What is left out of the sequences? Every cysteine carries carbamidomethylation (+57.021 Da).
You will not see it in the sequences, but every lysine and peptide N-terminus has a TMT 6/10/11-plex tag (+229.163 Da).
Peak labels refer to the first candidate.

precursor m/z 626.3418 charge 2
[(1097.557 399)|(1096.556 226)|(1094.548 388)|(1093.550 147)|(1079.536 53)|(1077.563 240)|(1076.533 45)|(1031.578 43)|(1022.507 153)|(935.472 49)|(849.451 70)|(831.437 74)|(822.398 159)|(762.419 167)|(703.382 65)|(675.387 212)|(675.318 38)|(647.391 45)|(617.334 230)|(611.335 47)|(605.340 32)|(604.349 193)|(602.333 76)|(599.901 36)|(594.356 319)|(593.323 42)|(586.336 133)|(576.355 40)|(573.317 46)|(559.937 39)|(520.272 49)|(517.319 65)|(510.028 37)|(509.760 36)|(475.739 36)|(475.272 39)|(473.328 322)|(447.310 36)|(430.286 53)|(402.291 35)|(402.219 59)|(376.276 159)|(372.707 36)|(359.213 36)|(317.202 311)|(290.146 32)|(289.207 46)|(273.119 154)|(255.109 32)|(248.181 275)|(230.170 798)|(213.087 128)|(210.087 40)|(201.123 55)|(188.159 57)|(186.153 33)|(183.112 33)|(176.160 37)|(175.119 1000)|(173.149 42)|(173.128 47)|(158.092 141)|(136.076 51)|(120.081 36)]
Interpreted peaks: 158.09 (y1-NH3); 173.13 (internal LS-CO); 175.12 (y1); 183.11 (internal LS-H2O); 201.12 (internal LS); 230.17 (intact tag); 273.12 (y2-NH3); 289.21 (a1); 290.15 (y2); 317.20 (b1); 402.29 (a2); 430.29 (b2); 517.32 (b3); 576.36 (a4); 586.34 (b4-H2O); 604.35 (b4); 617.33 (parent-H2O^2); 647.39 (a5); 675.39 (b5); 762.42 (b6); 822.40 (y8); 831.44 (b7-H2O); 849.45 (b7); 935.47 (y9); 1077.56 (b9)
What it could be: {"SLSSASSLDR": "very high"}
PTMs: only the fixed ones | Theoretical neutral mass: 1250.6669 Da | Cleavages seen: 9 of 9 | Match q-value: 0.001 | Species: Homo sapiens | Measured neutral mass: 1250.669 Da

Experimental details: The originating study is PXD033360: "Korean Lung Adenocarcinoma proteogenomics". Sample species: Homo sapiens. Proteins were subjected to digestion with trypsin. Recorded with HCD fragmentation (instrument: Q Exactive).